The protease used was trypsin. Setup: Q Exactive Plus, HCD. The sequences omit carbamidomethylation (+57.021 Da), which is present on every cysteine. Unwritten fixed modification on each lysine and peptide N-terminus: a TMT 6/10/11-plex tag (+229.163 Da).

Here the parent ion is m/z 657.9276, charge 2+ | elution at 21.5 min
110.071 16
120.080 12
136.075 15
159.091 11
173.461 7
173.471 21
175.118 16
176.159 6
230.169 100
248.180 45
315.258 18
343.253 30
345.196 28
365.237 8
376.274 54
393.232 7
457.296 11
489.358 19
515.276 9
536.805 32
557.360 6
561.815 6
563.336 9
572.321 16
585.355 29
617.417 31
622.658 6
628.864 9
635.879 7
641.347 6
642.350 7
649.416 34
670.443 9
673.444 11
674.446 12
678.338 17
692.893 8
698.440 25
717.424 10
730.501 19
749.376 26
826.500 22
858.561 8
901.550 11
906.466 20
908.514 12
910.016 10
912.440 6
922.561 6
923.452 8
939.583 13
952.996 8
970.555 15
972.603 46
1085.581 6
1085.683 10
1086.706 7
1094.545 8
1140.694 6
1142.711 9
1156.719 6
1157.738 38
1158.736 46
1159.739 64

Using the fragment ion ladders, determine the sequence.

Precursor at m/z 657.9276 and 2+, hence neutral mass 1313.841 Da.

y ions, from the C-terminus, starting at water plus a proton (19.018):
y1 376.274: +357.256 = K(+229.16)
y2 489.358: +113.084 = L/I
y3 617.417: +128.059 = Q
y4 730.501: +113.084 = L/I
y5 858.561: +128.060 = Q
y6 972.603: +114.042 = N
MH+ minus the last y ion: 342.24 = L/I with the terminal +229.16

The b series goes from the N-terminus, and its starting value is a proton (1.007):
b1 343.253: +342.246 = L/I with the terminal +229.16
b2 457.296: +114.043 = N
b3 585.355: +128.059 = Q
b4 698.440: +113.085 = L/I
b5 826.500: +128.060 = Q
b6 939.583: +113.083 = L/I
Step from the last b ion to MH+ less water: 357.25 = K(+229.16)

The peptide comes out as INQIQLK, calculated mass 1313.844 Da. The mass differences alone cannot distinguish L from I.

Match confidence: secure
Peak assignments:
230.169 whole tag
315.258 a1
343.253 b1
376.274 y1
457.296 b2
489.358 y2
557.360 a3
585.355 b3
617.417 y3
649.416 precursor-17^2
670.443 a4
698.440 b4
730.501 y4
826.500 b5
858.561 y5
922.561 b6-17
939.583 b6
972.603 y6